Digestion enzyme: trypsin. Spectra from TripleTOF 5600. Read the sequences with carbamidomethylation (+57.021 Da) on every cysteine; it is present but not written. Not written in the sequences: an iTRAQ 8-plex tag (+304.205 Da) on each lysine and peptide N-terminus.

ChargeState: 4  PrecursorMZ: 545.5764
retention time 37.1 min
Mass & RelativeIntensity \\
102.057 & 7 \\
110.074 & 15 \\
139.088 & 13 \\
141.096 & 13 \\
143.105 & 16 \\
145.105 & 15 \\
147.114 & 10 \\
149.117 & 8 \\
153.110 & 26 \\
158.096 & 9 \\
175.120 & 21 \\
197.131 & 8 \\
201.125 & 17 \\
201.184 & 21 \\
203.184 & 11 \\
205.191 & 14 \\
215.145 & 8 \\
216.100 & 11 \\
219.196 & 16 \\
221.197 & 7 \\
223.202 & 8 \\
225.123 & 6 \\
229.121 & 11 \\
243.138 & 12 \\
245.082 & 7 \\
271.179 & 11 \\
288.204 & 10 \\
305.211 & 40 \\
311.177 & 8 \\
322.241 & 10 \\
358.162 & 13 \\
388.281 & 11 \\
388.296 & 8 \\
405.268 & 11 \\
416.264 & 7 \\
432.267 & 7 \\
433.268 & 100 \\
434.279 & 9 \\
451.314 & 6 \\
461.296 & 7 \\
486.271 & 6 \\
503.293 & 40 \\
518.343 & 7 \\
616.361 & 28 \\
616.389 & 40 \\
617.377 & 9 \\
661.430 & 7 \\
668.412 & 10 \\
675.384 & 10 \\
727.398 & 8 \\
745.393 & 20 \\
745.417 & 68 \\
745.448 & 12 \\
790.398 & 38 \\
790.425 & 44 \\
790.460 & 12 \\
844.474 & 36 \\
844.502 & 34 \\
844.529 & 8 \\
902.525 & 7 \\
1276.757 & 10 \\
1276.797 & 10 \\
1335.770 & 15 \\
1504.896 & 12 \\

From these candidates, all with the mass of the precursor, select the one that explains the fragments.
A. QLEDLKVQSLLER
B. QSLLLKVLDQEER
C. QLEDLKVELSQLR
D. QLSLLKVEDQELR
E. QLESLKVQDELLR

Chosen: C (QLEDLKVELSQLR).

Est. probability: 99%
Identified fragments:
| m/z | ion |
|---|---|
| 433.27 | b1 |
| 745.42 | y6 |
| 790.43 | b4 |
| 503.29 | y4 |
| 616.39 | y5 |
| 844.50 | y7 |
| 175.12 | y1 |
| 201.13 | int. LS |
| 358.16 | int. LED |
| 790.46 | int. EDLK |
| 1504.90 | y10 |
| 271.18 | y2-NH3 |
| 216.10 | int. SQ |
| 229.12 | int. DL |
| 668.41 | b6++ |
| 288.20 | y2 |
| 1276.80 | y8 |
| 158.10 | y1-NH3 |
| 727.40 | y6-H2O |
| 102.06 | immonium E |
| 416.26 | y3 |
| 486.27 | y4-NH3 |